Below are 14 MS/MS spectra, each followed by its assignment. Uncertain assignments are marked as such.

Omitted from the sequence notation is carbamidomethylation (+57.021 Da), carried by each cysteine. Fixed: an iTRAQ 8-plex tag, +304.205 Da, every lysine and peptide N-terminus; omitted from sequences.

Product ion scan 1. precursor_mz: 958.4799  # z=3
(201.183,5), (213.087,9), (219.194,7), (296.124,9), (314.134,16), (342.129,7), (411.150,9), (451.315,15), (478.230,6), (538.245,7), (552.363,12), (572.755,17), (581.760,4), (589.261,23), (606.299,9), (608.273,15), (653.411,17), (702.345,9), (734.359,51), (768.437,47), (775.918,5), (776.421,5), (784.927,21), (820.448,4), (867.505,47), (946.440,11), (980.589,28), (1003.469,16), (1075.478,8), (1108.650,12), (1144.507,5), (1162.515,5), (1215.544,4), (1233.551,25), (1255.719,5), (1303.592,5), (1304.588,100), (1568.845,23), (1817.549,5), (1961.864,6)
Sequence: DADQPDESAAPDTFQLVDTTK as its M+1 isotope [very high, 99%]
Molecular formula: C109[13C]14H194N30[15N]2O46
Monoisotopic mass: 2871.4235 Da
Share of listed intensity explained: 84%
Annotated peaks:
213.087: int PD
296.124: int PDT-H2O
314.134: int PDT
342.129: int PDE
451.315: y(1)
552.363: y(2)
589.261: int PDTFQ
606.299: b(3)
653.411: y(3)
702.345: int PDTFQL
734.359: b(4)
768.437: y(4)
775.918: y(11)-H2O 2+
776.421: y(11)-H2O 2+ isotope
784.927: y(11) 2+
820.448: y(12) 2+
867.505: y(5)
946.440: b(6)
980.589: y(6)
1075.478: b(7)
1108.650: y(7)
1144.507: b(8)-H2O
1162.515: b(8)
1215.544: b(9)-H2O
1233.551: b(9)
1255.719: y(8)
1304.588: b(10)
1568.845: y(11)

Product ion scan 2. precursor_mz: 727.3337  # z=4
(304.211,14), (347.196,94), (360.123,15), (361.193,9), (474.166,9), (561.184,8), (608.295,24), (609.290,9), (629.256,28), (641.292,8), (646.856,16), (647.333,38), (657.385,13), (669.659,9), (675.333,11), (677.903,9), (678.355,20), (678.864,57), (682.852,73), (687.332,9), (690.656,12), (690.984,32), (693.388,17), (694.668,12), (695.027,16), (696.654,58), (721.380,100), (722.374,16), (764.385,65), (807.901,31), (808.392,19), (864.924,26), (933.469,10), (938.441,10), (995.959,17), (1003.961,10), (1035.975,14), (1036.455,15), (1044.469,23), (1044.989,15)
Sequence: SM[Oxidation]S[Phospho]LPDM[Oxidation]NSYAAQQEDDKR [low, 55%] / S[Phospho]M[Oxidation]SLPDM[Oxidation]NSYAAQQEDDKR [low, 40%]
Positional isomers that this scan does not fully resolve.
Annotated peaks (first sequence):
304.211: y(2) 2+
360.123: int PDM[Oxidation]
474.166: int PDM[Oxidation]N
608.295: b(3)-H3PO4
609.290: b(3)-H3PO4 isotope
647.333: y(8) 2+
682.852: y(9) 2+
696.654: y(15) 3+
721.380: b(4)-H3PO4
722.374: b(4)-H3PO4 isotope
764.385: y(10) 2+
807.901: y(11) 2+
808.392: y(11) 2+ isotope
864.924: y(12) 2+
933.469: b(6)-H3PO4
938.441: y(13) 2+
995.959: y(14) 2+
1035.975: y(15)-NH3 2+
1044.469: y(15) 2+

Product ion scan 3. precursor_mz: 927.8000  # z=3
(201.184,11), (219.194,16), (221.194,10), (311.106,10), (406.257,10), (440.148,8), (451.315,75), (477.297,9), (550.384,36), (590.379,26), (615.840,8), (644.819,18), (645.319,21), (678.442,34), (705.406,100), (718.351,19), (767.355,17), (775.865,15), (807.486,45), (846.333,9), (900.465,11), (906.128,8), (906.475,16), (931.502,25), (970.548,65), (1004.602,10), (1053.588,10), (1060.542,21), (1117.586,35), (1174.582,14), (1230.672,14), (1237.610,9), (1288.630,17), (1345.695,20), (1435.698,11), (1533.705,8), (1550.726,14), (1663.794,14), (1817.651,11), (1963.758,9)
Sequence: TALDPEENNFDLM[Oxidation]YEQVK as its M+1 isotope [very high, 99%]
Molecular formula: C108[13C]14H190N28[15N]2O41S
Monoisotopic mass: 2779.3836 Da
Share of listed intensity explained: 78%
Annotated peaks:
311.106: int M[Oxidation]Y
406.257: b(1)
440.148: int M[Oxidation]YE
451.315: y(1)
477.297: b(2)
550.384: y(2)
590.379: b(3)
615.840: y(7) 2+
678.442: y(3)
705.406: b(4)
807.486: y(4)
906.128: p-CH4SO 3+
906.475: p-CH4SO 3+ isotope
931.502: b(6)
970.548: y(5)
1053.588: y(6)-CH4SO
1060.542: b(7)
1117.586: y(6)
1174.582: b(8)
1230.672: y(7)
1288.630: b(9)
1345.695: y(8)
1435.698: b(10)
1533.705: b(11)-NH3
1550.726: b(11)
1663.794: b(12)

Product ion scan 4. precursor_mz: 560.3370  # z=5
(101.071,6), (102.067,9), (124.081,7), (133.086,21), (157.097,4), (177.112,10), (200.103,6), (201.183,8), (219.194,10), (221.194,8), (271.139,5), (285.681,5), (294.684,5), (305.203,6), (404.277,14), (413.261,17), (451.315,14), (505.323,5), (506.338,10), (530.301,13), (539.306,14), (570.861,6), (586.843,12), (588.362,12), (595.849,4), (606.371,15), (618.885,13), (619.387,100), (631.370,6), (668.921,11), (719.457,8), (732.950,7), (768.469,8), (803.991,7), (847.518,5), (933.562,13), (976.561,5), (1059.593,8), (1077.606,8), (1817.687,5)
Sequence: VTTLQETLAAQVPEKQK as its M+1 isotope [very high, 99%]
Molecular formula: C103[13C]21H214N31[15N]3O37
Monoisotopic mass: 2795.6525 Da
Share of listed intensity explained: 62%
Annotated peaks:
101.071: imm Q
200.103: int AQ
271.139: int AAQ
404.277: b(1)
413.261: y(5) 3+
451.315: y(1)
505.323: b(2)
506.338: y(3) 2+
570.861: y(4) 2+
588.362: b(3)-H2O
606.371: b(3)
619.387: y(5) 2+
668.921: y(6) 2+
719.457: b(4)
732.950: y(7) 2+
768.469: y(8) 2+
803.991: y(9) 2+
847.518: b(5)
976.561: b(6)
1059.593: b(7)-H2O
1077.606: b(7)

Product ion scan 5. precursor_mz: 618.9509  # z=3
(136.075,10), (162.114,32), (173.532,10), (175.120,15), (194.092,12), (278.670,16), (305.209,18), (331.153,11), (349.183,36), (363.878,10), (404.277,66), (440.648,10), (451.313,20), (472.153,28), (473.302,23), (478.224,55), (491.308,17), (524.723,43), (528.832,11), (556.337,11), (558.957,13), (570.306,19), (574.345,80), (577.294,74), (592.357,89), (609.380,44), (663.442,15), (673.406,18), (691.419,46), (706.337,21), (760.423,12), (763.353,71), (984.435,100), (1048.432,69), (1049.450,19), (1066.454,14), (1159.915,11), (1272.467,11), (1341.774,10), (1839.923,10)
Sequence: VSTVSS[Phospho]M[Oxidation]GEVESSR [low, 60%] / VSTVS[Phospho]SM[Oxidation]GEVESSR [very low, 35%]
Positional isomers that this scan does not fully resolve.
Annotated peaks (first sequence):
175.120: y(1)
305.209: intact tag
349.183: y(3)
404.277: b(1)
473.302: b(2)-H2O
478.224: y(4)
491.308: b(2)
574.345: b(3)-H2O
577.294: y(5)
592.357: b(3)
673.406: b(4)-H2O
691.419: b(4)
706.337: y(6)
760.423: b(5)-H2O
763.353: y(7)
1066.454: y(10)-H3PO4

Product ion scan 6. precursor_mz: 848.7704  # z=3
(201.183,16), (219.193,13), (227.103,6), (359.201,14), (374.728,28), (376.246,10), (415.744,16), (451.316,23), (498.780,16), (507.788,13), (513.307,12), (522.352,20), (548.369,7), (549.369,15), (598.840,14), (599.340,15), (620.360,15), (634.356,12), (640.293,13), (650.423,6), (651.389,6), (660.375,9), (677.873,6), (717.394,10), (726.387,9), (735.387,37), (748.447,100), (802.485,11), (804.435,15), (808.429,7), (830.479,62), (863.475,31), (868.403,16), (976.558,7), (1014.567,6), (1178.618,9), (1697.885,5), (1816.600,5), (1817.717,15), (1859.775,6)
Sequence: not identified

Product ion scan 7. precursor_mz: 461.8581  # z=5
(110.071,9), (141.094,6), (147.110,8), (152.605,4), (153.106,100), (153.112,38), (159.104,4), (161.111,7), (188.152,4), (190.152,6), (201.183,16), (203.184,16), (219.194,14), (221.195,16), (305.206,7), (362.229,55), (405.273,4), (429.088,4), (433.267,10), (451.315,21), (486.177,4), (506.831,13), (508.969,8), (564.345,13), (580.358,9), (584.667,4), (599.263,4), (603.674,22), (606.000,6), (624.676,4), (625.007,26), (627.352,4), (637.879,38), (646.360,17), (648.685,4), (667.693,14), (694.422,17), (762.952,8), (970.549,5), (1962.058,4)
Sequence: GAGGSM[Oxidation]HIFDKEK [very high, 99%]
Molecular formula: C80[13C]21H165N26[15N]3O29S
Monoisotopic mass: 2304.2664 Da
Share of listed intensity explained: 43%
Annotated peaks:
110.071: imm H
305.206: intact tag
362.229: b(1)
405.273: a(2)
433.267: b(2)
451.315: y(1)
506.831: y(3) 2+
508.969: y(7) 3+
564.345: y(4) 2+
580.358: y(2)
606.000: y(10) 3+
625.007: y(11) 3+
637.879: y(5) 2+
648.685: y(12) 3+
694.422: y(6) 2+
762.952: y(7) 2+

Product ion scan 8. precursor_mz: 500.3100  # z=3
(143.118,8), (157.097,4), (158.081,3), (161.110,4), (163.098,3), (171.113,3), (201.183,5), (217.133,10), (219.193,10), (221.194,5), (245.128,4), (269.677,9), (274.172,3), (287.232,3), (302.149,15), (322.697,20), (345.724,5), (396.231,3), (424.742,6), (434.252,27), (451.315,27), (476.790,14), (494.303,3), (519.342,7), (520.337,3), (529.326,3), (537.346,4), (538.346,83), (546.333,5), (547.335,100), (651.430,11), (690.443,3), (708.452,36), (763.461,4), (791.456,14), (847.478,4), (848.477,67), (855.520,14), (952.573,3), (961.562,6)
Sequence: ELPFGLSK [very high, 99%]
Molecular formula: C56[13C]14H115N15[15N]2O18
Monoisotopic mass: 1497.9016 Da
Share of listed intensity explained: 85%
Annotated peaks:
143.118: int GL-CO
171.113: int GL
217.133: int PF-CO
245.128: int PF
269.677: y(2) 2+
302.149: int PFG
345.724: y(4)-H2O 2+
434.252: b(1)
451.315: y(1)
476.790: y(6) 2+
494.303: p-H2O 3+
519.342: a(2)
520.337: y(2)-H2O
529.326: b(2)-H2O
538.346: y(2)
547.335: b(2)
651.430: y(3)
690.443: y(4)-H2O
708.452: y(4)
763.461: a(4)
791.456: b(4)
848.477: b(5)
855.520: y(5)
952.573: y(6)
961.562: b(6)

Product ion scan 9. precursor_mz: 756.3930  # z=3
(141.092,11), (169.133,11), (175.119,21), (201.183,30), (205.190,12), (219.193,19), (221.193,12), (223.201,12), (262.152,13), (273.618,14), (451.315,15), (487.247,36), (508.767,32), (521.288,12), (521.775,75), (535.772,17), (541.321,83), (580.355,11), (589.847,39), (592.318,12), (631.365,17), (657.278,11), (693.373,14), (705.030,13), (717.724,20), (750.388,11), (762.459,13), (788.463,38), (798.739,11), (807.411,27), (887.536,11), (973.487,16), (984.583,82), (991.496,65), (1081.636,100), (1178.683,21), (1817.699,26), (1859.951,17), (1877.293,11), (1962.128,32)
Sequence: SEATGGTT[Phospho]PPPVGVLSSAVR [moderate, 80%] / SEATGGT[Phospho]TPPPVGVLSSAVR [very low, 15%]
Positional isomers that this scan does not fully resolve.
Annotated peaks (first sequence):
175.119: y(1)
521.288: b(2)
541.321: y(11) 2+
589.847: y(12) 2+
592.318: b(3)
631.365: y(13)-H3PO4 2+
693.373: b(4)
750.388: b(5)
788.463: y(8)
807.411: b(6)
887.536: y(9)
984.583: y(10)
991.496: b(8)-H3PO4
1081.636: y(11)
1178.683: y(12)

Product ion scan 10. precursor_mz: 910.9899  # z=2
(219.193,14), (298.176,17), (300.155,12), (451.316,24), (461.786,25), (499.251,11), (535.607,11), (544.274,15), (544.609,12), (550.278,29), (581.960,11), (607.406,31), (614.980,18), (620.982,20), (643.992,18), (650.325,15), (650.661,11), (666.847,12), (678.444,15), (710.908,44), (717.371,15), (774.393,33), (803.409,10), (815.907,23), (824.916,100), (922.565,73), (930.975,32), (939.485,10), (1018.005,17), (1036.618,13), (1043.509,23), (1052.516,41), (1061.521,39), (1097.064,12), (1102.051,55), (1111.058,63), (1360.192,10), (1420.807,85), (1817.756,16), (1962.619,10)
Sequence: P[Oxidation]LSS[Phospho]NPFAGVK [low, 50%] / P[Oxidation]LS[Phospho]SNPFAGVK [low, 50%]
Positional isomers that this scan does not fully resolve.
Annotated peaks (first sequence):
451.316: y(1)
461.786: y(6) 2+
607.406: y(3)
678.444: y(4)
922.565: y(6)

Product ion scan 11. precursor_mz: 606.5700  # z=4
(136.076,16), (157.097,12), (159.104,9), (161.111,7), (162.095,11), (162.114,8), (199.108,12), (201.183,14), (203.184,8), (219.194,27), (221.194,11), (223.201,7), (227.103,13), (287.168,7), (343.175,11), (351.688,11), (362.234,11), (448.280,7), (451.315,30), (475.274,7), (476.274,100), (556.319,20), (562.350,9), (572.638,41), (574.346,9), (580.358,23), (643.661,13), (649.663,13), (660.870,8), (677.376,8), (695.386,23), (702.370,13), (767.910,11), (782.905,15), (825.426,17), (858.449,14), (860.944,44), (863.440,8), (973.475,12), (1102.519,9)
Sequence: GNPEADKEDYDEK as its M+1 isotope [very high, 99%]
Molecular formula: C83[13C]21H164N25[15N]3O37
Monoisotopic mass: 2421.2428 Da
Share of listed intensity explained: 63%
Annotated peaks:
136.076: imm Y
199.108: int PE-CO
227.103: int PE
362.234: b(1)
448.280: a(2)
451.315: y(1)
476.274: b(2)
562.350: y(2)-H2O
580.358: y(2)
649.663: y(11) 3+
660.870: b(7) 2+
677.376: y(3)-H2O
695.386: y(3)
702.370: b(4)
767.910: y(7) 2+
782.905: b(9) 2+
825.426: y(8) 2+
858.449: y(4)
860.944: y(9) 2+
973.475: y(5)
1102.519: y(6)

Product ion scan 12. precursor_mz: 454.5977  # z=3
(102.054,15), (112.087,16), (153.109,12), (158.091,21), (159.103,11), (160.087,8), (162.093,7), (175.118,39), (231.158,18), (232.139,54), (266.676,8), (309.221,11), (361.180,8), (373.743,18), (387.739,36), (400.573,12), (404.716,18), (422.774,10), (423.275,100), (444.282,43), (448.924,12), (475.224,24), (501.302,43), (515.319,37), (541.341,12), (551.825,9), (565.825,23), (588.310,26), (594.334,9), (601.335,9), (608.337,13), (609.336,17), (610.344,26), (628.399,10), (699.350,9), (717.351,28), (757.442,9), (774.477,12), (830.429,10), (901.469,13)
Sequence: RSLLP[Oxidation]NEGR [very high, 99%]
Molecular formula: C50[13C]7H100N19[15N]O18
Monoisotopic mass: 1360.7730 Da
Share of listed intensity explained: 41%
Annotated peaks:
102.054: imm E
112.087: imm R-NH3
158.091: y(1)-NH3
175.118: y(1)
231.158: b(1) 2+
232.139: y(2)
361.180: y(3)
444.282: b(5) 2+
448.924: p-NH3 3+
475.224: y(4)
501.302: b(6) 2+
565.825: b(7) 2+
594.334: b(8) 2+
901.469: y(8)

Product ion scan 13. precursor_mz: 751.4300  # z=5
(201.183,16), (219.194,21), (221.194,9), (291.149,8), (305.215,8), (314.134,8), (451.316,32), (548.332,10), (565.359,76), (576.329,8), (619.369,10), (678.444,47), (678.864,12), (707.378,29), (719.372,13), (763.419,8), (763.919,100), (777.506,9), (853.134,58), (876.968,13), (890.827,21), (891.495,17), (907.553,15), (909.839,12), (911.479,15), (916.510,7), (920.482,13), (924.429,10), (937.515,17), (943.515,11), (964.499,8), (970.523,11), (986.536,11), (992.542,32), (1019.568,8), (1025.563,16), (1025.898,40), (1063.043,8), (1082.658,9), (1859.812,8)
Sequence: EM[Oxidation]VEDKGLPESVADKIGTFVLNK as its M+1 isotope [very high, 99%]
Molecular formula: C139[13C]28H279N39[15N]4O50S
Monoisotopic mass: 3751.1152 Da
Share of listed intensity explained: 78%
Annotated peaks:
305.215: intact tag
314.134: int PES
451.316: y(1)
548.332: y(2)-NH3
565.359: y(2)
619.369: int ADK
678.444: y(3)
678.864: b(6) 2+
707.378: b(7) 2+
763.919: b(8) 2+
777.506: y(4)
853.134: b(15) 3+
876.968: b(10) 2+
890.827: b(16) 3+
907.553: y(11) 2+
909.839: b(17) 3+
911.479: b(11)-H2O 2+
920.482: b(11) 2+
924.429: b(5)
943.515: b(18) 3+
992.542: b(19) 3+
1025.563: b(20) 3+
1025.898: b(20) 3+ isotope
1063.043: b(14) 2+
1082.658: y(7)

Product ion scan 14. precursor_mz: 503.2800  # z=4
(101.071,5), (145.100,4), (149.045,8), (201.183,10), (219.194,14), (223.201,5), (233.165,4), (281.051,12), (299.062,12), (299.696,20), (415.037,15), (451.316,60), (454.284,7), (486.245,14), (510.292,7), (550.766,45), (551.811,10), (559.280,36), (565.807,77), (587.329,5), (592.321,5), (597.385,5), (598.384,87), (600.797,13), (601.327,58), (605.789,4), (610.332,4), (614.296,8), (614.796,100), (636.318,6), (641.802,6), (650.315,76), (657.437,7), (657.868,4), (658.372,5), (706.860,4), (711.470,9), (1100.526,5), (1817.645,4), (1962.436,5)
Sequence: RLTS[Phospho]EEQALFK [moderate, 70%] / RLT[Phospho]SEEQALFK [very low, 30%]
Positional isomers that this scan does not fully resolve.
Annotated peaks (first sequence):
101.071: imm Q
299.696: y(2) 2+
451.316: y(1)
486.245: b(5) 2+
550.766: b(6) 2+
565.807: b(7)-H3PO4 2+
598.384: y(2)
601.327: b(8)-H3PO4 2+
605.789: b(7)-H2O 2+
614.796: b(7) 2+
641.802: b(8)-NH3 2+
650.315: b(8) 2+
657.437: b(3)-H2O
657.868: b(9)-H3PO4 2+
658.372: b(9)-H3PO4 2+ isotope
706.860: b(9) 2+
711.470: y(3)
1100.526: b(6)

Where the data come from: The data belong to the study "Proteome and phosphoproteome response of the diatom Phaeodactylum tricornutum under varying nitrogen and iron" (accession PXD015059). Organism of origin: Phaeodactylum tricornutum. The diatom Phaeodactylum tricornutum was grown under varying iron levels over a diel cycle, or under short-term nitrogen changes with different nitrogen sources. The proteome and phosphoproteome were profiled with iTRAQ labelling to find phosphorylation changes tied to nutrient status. Instrument | LTQ Orbitrap Velos.